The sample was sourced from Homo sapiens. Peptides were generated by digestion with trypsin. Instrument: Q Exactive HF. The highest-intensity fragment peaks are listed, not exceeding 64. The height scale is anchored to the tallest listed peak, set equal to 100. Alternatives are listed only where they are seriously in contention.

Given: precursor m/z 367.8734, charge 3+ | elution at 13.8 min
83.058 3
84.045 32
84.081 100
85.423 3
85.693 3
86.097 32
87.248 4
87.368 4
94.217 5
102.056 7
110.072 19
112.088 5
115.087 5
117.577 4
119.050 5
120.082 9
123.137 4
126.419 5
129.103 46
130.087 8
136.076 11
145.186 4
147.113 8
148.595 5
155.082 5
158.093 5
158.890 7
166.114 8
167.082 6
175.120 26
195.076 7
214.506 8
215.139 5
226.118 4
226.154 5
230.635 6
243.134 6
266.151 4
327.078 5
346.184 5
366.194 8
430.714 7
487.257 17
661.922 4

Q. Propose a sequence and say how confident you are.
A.
1. KLEAAEERR (very strong, 99%)

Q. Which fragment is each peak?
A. 84.081: Imm-K-NH3; 84.045: Imm-E-H2O; 86.097: Imm-L/I; 175.120: y1; 487.257: y8++; 166.114: y2++; 366.194: y6++; 430.714: y7++; 102.056: Imm-E; 230.635: y3++; 158.093: y1-NH3; 112.088: Imm-R-NH3

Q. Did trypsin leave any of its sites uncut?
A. Missed cleavage count: 2; located after K1 and R8.

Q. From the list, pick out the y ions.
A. y1, y2, y3, y6, y7 and y8.